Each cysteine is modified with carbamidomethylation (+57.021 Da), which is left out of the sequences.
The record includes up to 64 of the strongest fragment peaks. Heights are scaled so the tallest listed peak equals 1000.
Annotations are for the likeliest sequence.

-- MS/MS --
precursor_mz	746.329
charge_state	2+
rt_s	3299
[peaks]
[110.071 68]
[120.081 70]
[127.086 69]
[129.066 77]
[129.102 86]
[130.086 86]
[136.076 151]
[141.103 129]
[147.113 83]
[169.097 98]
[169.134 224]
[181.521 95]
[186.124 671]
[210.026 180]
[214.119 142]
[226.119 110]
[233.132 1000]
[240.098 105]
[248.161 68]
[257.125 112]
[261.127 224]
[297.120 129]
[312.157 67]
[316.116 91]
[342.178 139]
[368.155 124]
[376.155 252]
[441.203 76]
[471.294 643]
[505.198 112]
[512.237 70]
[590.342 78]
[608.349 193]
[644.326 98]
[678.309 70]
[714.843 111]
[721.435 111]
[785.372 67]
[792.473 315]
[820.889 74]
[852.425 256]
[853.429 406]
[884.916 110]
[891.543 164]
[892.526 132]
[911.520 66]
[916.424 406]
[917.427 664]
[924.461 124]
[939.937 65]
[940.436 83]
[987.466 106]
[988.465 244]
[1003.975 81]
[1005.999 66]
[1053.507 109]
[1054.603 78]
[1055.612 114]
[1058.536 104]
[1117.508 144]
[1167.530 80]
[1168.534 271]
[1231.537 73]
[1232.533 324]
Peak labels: immonium F (120.081), y1-H2O (129.102), y1-NH3 (130.086), immonium Y (136.076), y1 (147.113), a2 (233.132), y2 (248.161), b2 (261.127), b3-CH4SO (312.157), DEA internal (316.116), b3 (376.155), b4 (505.198), b5-CH4SO (512.237), y7-CH4SO (852.425), y7 (916.424), y8 (987.466), y10-CH4SO (1167.530), y10 (1231.537)
Best match: M[+15.9949]IDEAPFNM[+15.9949]YTK [secure]
PTMs: oxidation on M1 and oxidation on M9
Calculated monoisotopic mass: 1490.6422 Da
Explained intensity: 30%
Bond coverage: 6 of 11
Protein: N-acetyltransferase domain-containing protein (KIW84_023260, A0A9D4YGZ8)
Location: 239-250
Taxon: Pisum sativum
Measured neutral mass: 1490.643 Da
Order not shown by the fragments: M1-I2, P6-Y10

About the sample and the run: The material is from Lathyrus oleraceus. Sample details: material: chloroplast membrane fraction; extract: sucrose gradient membrane fraction, in-gel tryptic digest. The peptides result from digestion with trypsin. For these measurements the instrument was Orbitrap Eclipse.